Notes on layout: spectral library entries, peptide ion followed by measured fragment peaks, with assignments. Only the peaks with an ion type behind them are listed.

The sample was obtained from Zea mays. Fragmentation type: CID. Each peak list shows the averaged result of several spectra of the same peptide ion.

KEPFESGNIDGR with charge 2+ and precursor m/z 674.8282
232.137	20	y2+
258.144	16	b2+
502.253	22	b4+
546.248	41	y10++
546.752	49	y10++ M+1
631.301	44	b5+
665.800	30	precursor-H2O++
718.333	42	b6+
847.379	46	y8+
848.394	27	y8+ M+1
994.448	33	y9+
1091.509	100	y10+
1092.497	60	y10+ M+1
1117.515	23	b10+
1220.549	23	y11+
Probability: 99%

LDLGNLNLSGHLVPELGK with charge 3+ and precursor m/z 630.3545
229.115	19	b2+
286.134	20	int. DLG
513.258	13	b5+
543.306	100	y5+
632.344	43	y12++
642.370	11	y6+
745.901	46	y14++
755.459	12	y7+
774.424	90	y15++
830.971	46	y16++
879.463	18	y17-H2O++
879.958	28	y17-NH3++
888.481	34	y17++
931.504	11	y9-H2O+
949.536	27	y9+
1036.568	42	y10+
Probability: 99%